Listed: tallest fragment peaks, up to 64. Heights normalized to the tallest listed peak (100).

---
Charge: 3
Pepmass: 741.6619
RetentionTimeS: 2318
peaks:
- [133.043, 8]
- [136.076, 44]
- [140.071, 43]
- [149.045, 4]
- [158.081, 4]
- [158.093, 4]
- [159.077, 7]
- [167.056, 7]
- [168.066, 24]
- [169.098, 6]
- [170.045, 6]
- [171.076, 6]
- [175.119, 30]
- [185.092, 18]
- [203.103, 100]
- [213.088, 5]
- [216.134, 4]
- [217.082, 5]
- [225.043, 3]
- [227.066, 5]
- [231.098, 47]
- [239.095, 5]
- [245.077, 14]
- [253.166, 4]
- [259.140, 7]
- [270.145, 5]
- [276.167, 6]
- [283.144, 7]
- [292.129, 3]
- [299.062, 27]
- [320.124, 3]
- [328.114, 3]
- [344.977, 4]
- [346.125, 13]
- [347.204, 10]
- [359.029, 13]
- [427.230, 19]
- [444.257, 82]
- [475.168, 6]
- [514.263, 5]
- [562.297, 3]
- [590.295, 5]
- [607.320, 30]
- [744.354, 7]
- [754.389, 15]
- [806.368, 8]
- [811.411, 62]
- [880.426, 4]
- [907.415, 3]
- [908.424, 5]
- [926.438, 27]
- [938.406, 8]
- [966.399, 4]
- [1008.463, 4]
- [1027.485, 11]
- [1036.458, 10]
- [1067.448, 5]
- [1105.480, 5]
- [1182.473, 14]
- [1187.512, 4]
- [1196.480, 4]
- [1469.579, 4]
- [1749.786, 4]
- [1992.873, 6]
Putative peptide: TEDEIRYEC[Carbamidomethyl]TN[Deamidated]GFYPATR
Conf.: high
Share of listed intensity explained: 72%
Bonds covered: 15 of 17
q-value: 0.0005
Species: Equus caballus
Neutral mass: 2221.964 Da
Identified fragments: 133.043 immonium C(cam), 136.076 immonium Y, 158.093 y1-NH3+, 169.098 PA internal, 175.119 y1+, 203.103 a2+, 213.088 b2-H2O+, 217.082 TN[Deamidated] internal, 227.066 ED-H2O internal, 231.098 b2+, 245.077 ED internal, 259.140 y2-NH3+, 270.145 PAT internal, 276.167 y2+, 320.124 N[Deamidated]GF internal, 328.114 b3-H2O+, 346.125 b3+, 347.204 y3+, 427.230 y4-NH3+, 444.257 y4+, 475.168 b4+, 514.263 DEIR internal, 562.297 EIRY internal, 590.295 y5-NH3+, 607.320 y5+, 744.354 b6+, 754.389 y6+, 811.411 y7+, 907.415 b7+, 908.424 y8-H2O+, 926.438 y8+, 1008.463 a8+, 1027.485 y9+, 1036.458 b8+, 1187.512 y10+, 1196.480 b9+, 1469.579 b12+, 1992.873 y16+

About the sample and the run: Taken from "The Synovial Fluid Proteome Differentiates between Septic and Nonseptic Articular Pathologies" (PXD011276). This sample is of Equus caballus origin. Conditions of this sample: material: synovial fluid; health: healthy; collection: post mortem, abattoir; extract: ProteoMiner low-abundance protein enrichment, on-bead tryptic digest. Digest: trypsin. Acquisition was done on Q Exactive.